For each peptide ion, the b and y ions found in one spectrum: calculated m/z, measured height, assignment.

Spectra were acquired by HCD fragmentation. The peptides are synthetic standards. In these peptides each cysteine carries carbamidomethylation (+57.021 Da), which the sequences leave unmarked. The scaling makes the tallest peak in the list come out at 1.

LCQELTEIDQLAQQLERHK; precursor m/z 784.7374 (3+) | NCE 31
854.952 , 1.000 y14^2+ | 1040.045 , 0.910 y17^2+ | 274.122 , 0.790 b2
976.016 , 0.780 y16^2+ | 911.495 , 0.620 y15^2+ | 804.429 , 0.350 y13^2+
739.907 , 0.290 y12^2+ | 1009.554 , 0.240 y8 | 531.223 , 0.210 b4
683.365 , 0.210 y11^2+ | 402.181 , 0.200 b3 | 440.273 , 0.200 y3
625.852 , 0.200 y10^2+ | 810.458 , 0.140 y6 | 938.517 , 0.140 y7
1120.060 , 0.130 y18^2+ | 682.399 , 0.120 y5 | 1250.696 , 0.120 y10
1365.723 , 0.120 y11 | 569.315 , 0.110 y4 | 147.113 , 0.100 y1
284.172 , 0.100 y2 | 1122.638 , 0.100 y9 | 469.762 , 0.030 y7^2+
644.307 , 0.030 b5 | 1478.807 , 0.030 y12 | 1103.550 , 0.020 b18^2+

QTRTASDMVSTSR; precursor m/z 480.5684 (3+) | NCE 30
450.231 , 1.000 y4 | 760.358 , 0.560 b7 | 549.299 , 0.380 y5
891.399 , 0.330 b8 | 363.199 , 0.110 y3 | 680.340 , 0.080 y6
175.119 , 0.070 y1 | 380.683 , 0.070 b7^2+ | 262.151 , 0.040 y2
446.203 , 0.030 b8^2+ | 645.331 , 0.030 b6 | 656.320 , 0.030 y12^2+
795.367 , 0.030 y7 | 275.153 , 0.020 y5^2+ | 558.299 , 0.020 b5
605.796 , 0.020 y11^2+ | 882.399 , 0.010 y8

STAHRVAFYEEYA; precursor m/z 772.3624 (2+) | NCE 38
870.458 , 1.000 b8 | 435.733 , 0.880 b8^2+ | 253.118 , 0.820 y2
1162.564 , 0.800 b10 | 553.284 , 0.580 b5 | 362.198 , 0.570 b7^2+
723.390 , 0.570 b7 | 1033.521 , 0.490 b9 | 1291.607 , 0.480 b11
517.264 , 0.410 b9^2+ | 581.786 , 0.350 b10^2+ | 652.353 , 0.230 b6
189.087 , 0.210 b2 | 397.183 , 0.160 b4 | 1147.542 , 0.160 y9

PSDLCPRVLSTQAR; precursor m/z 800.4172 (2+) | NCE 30
650.861 , 1.000 y11^2+ | 175.119 , 0.130 y1 | 300.119 , 0.080 b3
514.304 , 0.060 y9^2+ | 708.375 , 0.060 y12^2+ | 1425.715 , 0.060 b13
413.203 , 0.050 b4 | 573.234 , 0.050 b5 | 675.378 , 0.050 y6
594.319 , 0.040 y10^2+ | 774.447 , 0.040 y7 | 562.294 , 0.030 y5
751.891 , 0.030 y13^2+ | 185.092 , 0.020 b2 | 677.843 , 0.020 b12^2+
713.361 , 0.020 b13^2+ | 826.388 , 0.020 b7 | 1038.540 , 0.020 b9
1125.572 , 0.020 b10 | 1226.620 , 0.020 b11 | 1354.678 , 0.020 b12
246.156 , 0.010 y2 | 475.262 , 0.010 y4 | 613.814 , 0.010 b11^2+

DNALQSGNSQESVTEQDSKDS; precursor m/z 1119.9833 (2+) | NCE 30
301.114 , 1.000 b3 | 909.380 , 0.460 y8 | 230.077 , 0.400 b2
808.332 , 0.220 y7 | 1095.480 , 0.200 y10 | 414.198 , 0.190 b4
551.231 , 0.160 y5 | 679.289 , 0.160 y6 | 436.204 , 0.150 y4
1697.710 , 0.130 y16 | 1224.523 , 0.120 y11 | 349.172 , 0.090 y3
1610.678 , 0.090 y15 | 1439.613 , 0.080 y13 | 542.257 , 0.070 b5
1008.448 , 0.070 y9 | 629.289 , 0.060 b6 | 887.385 , 0.060 b9
1352.581 , 0.040 y12

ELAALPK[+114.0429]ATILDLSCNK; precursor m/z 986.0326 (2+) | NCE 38
314.171 , 1.000 b3 | 243.134 , 0.620 b2 | 737.390 , 0.600 y12^2+
1473.773 , 0.570 y12 | 385.208 , 0.460 b4 | 508.218 , 0.400 y4
621.302 , 0.360 y5 | 849.413 , 0.360 y7 | 1134.582 , 0.310 y10
736.329 , 0.280 y6 | 421.186 , 0.250 y3 | 1063.545 , 0.220 y9
962.498 , 0.180 y8 | 261.156 , 0.160 y2 | 147.113 , 0.110 y1

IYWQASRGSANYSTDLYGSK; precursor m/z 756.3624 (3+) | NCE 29
995.966 , 1.000 y18^2+ | 838.897 , 0.526 y16^2+ | 902.927 , 0.484 y17^2+
1077.498 , 0.284 y19^2+ | 870.420 , 0.274 y8 | 277.155 , 0.253 b2
291.166 , 0.168 y3 | 803.379 , 0.158 y15^2+ | 454.230 , 0.147 y4
567.314 , 0.137 y5 | 783.388 , 0.137 y7 | 653.302 , 0.095 y12^2+
1033.484 , 0.084 y9 | 682.341 , 0.074 y6 | 147.113 , 0.063 y1
234.145 , 0.063 y2 | 1147.527 , 0.063 y10 | 1234.596 , 0.053 b11
463.234 , 0.042 b3 | 1120.553 , 0.042 b10 | 699.333 , 0.032 b12^2+
759.863 , 0.032 y14^2+ | 1218.564 , 0.032 y11 | 574.267 , 0.021 y10^2+
591.293 , 0.021 b4 | 617.802 , 0.021 b11^2+ | 662.330 , 0.021 b5
905.463 , 0.021 b7 | 988.961 , 0.021 b17^2+ | 1049.516 , 0.021 b9
1700.766 , 0.021 b15 | 749.362 , 0.011 b6 | 907.429 , 0.011 b16^2+
1362.617 , 0.011 y13

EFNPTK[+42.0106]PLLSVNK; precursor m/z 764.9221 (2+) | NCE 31
770.477 , 1.000 y7 | 569.845 , 0.490 y10^2+ | 1138.683 , 0.470 y10
447.256 , 0.210 y4 | 940.583 , 0.210 y8 | 261.156 , 0.170 y2
277.118 , 0.150 b2 | 560.340 , 0.110 y5 | 1041.630 , 0.110 y9
391.161 , 0.060 b3 | 1252.726 , 0.060 y11 | 147.113 , 0.050 y1
360.224 , 0.050 y3 | 626.867 , 0.050 y11^2+ | 470.795 , 0.040 y8^2+
673.424 , 0.030 y6 | 521.319 , 0.020 y9^2+ | 759.367 , 0.020 b6
385.742 , 0.010 y7^2+

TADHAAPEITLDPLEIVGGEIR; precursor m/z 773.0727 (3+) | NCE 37
567.252 , 1.000 b6 | 1082.620 , 0.700 y10 | 531.289 , 0.670 y5
630.357 , 0.570 y6 | 743.441 , 0.470 y7 | 872.484 , 0.470 y8
496.215 , 0.460 b5 | 793.348 , 0.430 b8 | 288.203 , 0.330 y2
906.432 , 0.230 b9 | 175.119 , 0.210 y1 | 1235.590 , 0.170 b12
985.568 , 0.160 y9 | 425.178 , 0.150 b4 | 1197.647 , 0.140 y11
474.267 , 0.130 y4 | 397.177 , 0.120 b8^2+ | 504.243 , 0.120 b10^2+
1007.479 , 0.090 b10 | 453.719 , 0.040 b9^2+ | 541.814 , 0.040 y10^2+
618.299 , 0.030 b12^2+ | 664.305 , 0.030 b7 | 1120.563 , 0.030 b11
1310.731 , 0.030 y12 | 332.656 , 0.020 b7^2+ | 417.246 , 0.020 y3
666.825 , 0.020 b13^2+ | 1411.779 , 0.010 y13

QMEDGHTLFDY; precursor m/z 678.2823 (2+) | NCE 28
182.081 , 1.000 y1 | 297.108 , 0.850 y2 | 1096.458 , 0.360 y9
444.177 , 0.170 y3 | 1059.456 , 0.170 b9 | 260.106 , 0.160 b2
912.388 , 0.160 b8 | 967.416 , 0.120 y8 | 587.745 , 0.110 b10^2+
1227.499 , 0.090 y10 | 795.367 , 0.080 y6 | 1174.483 , 0.080 b10
389.149 , 0.060 b3 | 698.256 , 0.060 b6 | 799.304 , 0.050 b7
400.156 , 0.040 b7^2+

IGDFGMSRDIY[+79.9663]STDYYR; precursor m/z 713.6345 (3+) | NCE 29
1013.406 , 1.000 y16^2+ | 853.848 , 0.580 y13^2+ | 984.895 , 0.390 y15^2+
927.382 , 0.360 y14^2+ | 286.140 , 0.210 b3 | 759.817 , 0.150 y11^2+
501.246 , 0.130 y3 | 171.113 , 0.120 b2 | 825.337 , 0.110 y12^2+
804.352 , 0.070 y6 | 175.119 , 0.050 y1 | 1047.382 , 0.050 y7
717.320 , 0.040 y5 | 490.219 , 0.030 b9^2+ | 616.273 , 0.030 y4
979.430 , 0.030 b9 | 433.208 , 0.020 b4 | 716.301 , 0.020 y10^2+
1160.466 , 0.020 y8 | 338.182 , 0.010 y2